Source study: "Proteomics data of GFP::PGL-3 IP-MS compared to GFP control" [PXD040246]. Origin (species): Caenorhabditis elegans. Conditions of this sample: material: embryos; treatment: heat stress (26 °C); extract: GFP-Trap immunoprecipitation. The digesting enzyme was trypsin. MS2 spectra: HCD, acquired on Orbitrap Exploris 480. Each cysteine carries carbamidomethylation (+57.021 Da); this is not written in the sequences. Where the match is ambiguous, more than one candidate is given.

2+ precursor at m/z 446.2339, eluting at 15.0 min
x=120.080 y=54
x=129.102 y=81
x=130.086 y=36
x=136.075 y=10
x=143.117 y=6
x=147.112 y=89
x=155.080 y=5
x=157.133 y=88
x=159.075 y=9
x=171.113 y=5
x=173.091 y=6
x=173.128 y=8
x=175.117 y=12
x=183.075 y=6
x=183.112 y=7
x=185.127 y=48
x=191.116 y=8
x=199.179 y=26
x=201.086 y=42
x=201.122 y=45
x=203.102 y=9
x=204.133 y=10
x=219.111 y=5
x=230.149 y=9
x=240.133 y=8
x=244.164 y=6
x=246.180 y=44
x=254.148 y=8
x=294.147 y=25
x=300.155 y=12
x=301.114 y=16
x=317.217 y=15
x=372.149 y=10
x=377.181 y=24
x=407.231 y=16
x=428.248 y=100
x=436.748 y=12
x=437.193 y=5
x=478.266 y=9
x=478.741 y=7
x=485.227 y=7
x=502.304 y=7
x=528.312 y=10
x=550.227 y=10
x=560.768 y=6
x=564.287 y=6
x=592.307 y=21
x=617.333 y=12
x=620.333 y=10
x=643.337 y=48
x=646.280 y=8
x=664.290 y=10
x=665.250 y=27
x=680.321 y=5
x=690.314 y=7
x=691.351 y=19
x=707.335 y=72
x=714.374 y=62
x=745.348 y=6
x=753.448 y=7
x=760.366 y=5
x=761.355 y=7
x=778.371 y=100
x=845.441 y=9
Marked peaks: y1-H2O 129.102; y1-NH3 130.086; y1 147.112; a2 157.133; b2 185.127; y2-CH4SO 230.149; y2 294.147; b3 300.155; ADN internal 301.114; ADNA internal 372.149; y3 407.231; y4 478.266; b5 485.227; y5-CH4SO 528.312; y5 592.307; y6-CH4SO 643.337; y6-NH3 690.314; y6 707.335; y7-CH4SO 714.374; b7 745.348; y7-H2O 760.366; y7 778.371
What it could be:
* IADNALM[Oxidation]K (prob. 0.99)
Modifications: oxidation on M7; Chemical formula: C37H66N10O13S; Calculated mass: 890.4532 Da; Mass error: +0.1 ppm; Source protein: DNA-directed RNA polymerase subunit beta (rpc-2, Q27492); Protein positions: 400-407; Observed mass: 890.453 Da; Residues the ladder does not order: none